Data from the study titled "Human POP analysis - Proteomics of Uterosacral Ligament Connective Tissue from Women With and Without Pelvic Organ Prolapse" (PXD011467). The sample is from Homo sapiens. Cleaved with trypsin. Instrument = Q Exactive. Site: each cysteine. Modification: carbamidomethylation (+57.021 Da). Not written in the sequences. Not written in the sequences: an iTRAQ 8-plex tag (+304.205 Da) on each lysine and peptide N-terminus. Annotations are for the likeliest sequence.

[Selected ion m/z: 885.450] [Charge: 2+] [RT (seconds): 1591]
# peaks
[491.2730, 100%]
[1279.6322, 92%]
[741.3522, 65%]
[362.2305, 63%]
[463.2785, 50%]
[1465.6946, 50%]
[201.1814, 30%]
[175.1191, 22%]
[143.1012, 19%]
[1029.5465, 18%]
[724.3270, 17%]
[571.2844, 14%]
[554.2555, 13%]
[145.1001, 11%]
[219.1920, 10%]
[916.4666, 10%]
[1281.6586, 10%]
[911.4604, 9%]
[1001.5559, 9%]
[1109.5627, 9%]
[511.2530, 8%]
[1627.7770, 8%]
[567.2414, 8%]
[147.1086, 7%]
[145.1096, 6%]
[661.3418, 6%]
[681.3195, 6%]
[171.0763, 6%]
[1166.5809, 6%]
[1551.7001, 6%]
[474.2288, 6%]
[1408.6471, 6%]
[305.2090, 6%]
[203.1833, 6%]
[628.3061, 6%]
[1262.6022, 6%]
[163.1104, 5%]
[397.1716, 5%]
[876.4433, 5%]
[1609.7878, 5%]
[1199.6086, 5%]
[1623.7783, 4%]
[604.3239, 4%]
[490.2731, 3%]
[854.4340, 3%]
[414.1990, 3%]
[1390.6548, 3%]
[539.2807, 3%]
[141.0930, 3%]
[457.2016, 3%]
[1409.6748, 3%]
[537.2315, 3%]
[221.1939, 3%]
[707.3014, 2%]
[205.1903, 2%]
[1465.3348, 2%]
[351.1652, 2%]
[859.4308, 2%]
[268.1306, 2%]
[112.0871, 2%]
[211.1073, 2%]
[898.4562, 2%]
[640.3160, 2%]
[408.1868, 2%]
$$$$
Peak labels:
- 491.2730: b2+
- 1279.6322: y13+
- 741.3522: y7+
- 362.2305: b1+
- 463.2785: a2+
- 175.1191: y1+
- 1029.5465: b8+
- 724.3270: y7-NH3+
- 571.2844: y5+
- 554.2555: y5-NH3+
- 916.4666: b7+
- 911.4604: y9+
- 1001.5559: a8+
- 1109.5627: y11+
- 567.2414: int(P[+15.9949]GPP[+15.9949]GE)
- 661.3418: b4+
- 171.0763: int(P[+15.9949]G)
- 1166.5809: y12+
- 474.2288: y4+
- 1408.6471: y14+
- 628.3061: y6+
- 1262.6022: y13-NH3+
- 397.1716: int(EP[+15.9949]GP)
- 876.4433: precursor-H2O++
- 1199.6086: b10+
- 604.3239: b3+
- 854.4340: y8+
- 1390.6548: y14-H2O+
- 539.2807: int(P[+15.9949]GPTGL)
- 457.2016: y4-NH3+
- 859.4308: b6+
- 268.1306: int(P[+15.9949]GP)
- 112.0871: immonium R-NH3
- 211.1073: int(PP[+15.9949])
- 898.4562: b7-H2O+
- 640.3160: y13++
Call: GEP[+15.9949]GPTGLP[+15.9949]GPP[+15.9949]GER
Match probability: 75%
Precursor neutral mass: 1768.885 Da